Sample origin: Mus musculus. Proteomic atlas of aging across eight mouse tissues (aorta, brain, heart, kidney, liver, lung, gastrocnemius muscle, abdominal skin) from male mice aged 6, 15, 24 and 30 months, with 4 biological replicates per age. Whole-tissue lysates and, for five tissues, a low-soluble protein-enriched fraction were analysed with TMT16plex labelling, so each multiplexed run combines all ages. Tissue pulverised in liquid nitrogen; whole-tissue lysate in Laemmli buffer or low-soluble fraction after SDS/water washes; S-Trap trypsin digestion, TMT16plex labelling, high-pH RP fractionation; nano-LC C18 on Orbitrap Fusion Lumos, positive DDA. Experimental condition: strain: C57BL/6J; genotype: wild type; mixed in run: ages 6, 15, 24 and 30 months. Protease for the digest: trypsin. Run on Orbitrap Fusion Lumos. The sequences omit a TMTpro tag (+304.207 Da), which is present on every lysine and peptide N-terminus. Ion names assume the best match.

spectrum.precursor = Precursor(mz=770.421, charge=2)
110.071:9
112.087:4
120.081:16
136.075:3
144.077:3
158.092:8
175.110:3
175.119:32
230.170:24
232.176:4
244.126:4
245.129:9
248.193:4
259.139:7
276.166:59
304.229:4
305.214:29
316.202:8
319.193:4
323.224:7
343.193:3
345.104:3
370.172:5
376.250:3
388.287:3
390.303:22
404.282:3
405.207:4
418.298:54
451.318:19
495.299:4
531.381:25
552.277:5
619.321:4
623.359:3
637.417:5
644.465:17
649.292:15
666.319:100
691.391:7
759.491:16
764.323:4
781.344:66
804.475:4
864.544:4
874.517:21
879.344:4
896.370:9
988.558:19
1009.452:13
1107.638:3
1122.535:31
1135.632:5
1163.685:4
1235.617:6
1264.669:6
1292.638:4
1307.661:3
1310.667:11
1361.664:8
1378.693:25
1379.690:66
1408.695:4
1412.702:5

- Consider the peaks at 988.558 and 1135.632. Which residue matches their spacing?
  That is a gap of 147.074, so it matches phenylalanine (F) (residue mass 147.068).

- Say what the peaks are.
  imm. R-NH3 at 112.087; imm. F at 120.081; y1-NH3 at 158.092; y1 at 175.119; y2-NH3 at 259.139; y2 at 276.166; intact tag at 305.214; internal DDN at 345.104; a1 at 390.303; y3 at 405.207; b1 at 418.298; b2 at 531.381; y4 at 552.277; b3 at 644.465; y5-NH3 at 649.292; y5 at 666.319; b4 at 759.491; y6-NH3 at 764.323; y6 at 781.344; b5 at 874.517; y7-NH3 at 879.344; y7 at 896.370; b6 at 988.558; y8 at 1009.452; a7 at 1107.638; y9 at 1122.535; b7 at 1135.632; b8 at 1264.669

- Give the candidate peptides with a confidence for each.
  ILLDDNFETR
Estimated confidence: firm
Competing matches: -

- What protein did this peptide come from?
  Phosphatidylinositol 4-phosphate 3-kinase C2 domain-containing subunit alpha (Pik3c2a, Q61194), residues 103 to 112.

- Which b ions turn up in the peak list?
  b1, b2, b3, b4, b5, b6, b7 and b8.

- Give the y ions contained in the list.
  y1, y2, y3, y4, y5, y6, y7, y8 and y9.

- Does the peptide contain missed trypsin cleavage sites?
  The peptide contains none.